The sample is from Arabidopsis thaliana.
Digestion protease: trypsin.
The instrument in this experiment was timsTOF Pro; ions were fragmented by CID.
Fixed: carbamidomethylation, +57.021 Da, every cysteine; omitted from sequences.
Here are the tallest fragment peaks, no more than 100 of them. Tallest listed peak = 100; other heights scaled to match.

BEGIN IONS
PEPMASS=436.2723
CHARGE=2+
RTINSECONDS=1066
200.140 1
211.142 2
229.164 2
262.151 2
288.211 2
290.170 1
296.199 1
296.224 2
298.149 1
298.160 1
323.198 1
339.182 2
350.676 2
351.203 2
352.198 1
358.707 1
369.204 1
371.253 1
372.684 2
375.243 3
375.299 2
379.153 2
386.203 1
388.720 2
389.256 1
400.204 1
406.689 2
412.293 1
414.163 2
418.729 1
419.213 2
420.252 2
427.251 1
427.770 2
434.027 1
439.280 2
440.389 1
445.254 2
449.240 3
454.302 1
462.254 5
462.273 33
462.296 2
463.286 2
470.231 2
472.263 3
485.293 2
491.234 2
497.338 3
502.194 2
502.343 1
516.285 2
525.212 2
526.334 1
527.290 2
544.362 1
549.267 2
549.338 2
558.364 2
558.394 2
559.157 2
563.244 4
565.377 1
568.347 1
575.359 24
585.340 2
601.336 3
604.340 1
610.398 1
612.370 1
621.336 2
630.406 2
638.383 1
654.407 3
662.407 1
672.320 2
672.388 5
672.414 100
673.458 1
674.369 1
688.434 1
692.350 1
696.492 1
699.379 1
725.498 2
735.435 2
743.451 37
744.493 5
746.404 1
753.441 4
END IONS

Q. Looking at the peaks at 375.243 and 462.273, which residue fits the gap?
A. Observed difference: 87.030. Matching residue: serine (S). Residue mass: 87.032.

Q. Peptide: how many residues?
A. Its length is 8 residues.

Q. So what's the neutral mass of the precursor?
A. A neutral mass of 870.530 Da follows from (m/z − 1.00728) × 2.

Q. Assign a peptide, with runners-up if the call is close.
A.
1. KAPLSLSR (probable)

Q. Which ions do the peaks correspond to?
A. 200.140 (b2) | 262.151 (y2) | 375.243 (y3) | 427.770 (precursor-NH3^2+) | 462.273 (y4) | 575.359 (y5) | 610.398 (b6) | 654.407 (y6-H2O) | 672.414 (y6) | 743.451 (y7)

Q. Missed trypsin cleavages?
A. 1, C-terminal to K1.

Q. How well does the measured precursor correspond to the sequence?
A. Taking 436.2716 as the calculated m/z, the error equals +1.5 ppm.

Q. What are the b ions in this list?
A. b2 and b6.

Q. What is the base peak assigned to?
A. It is y6 at m/z 672.414: the last 6 residues (PLSLSR), charge 1+.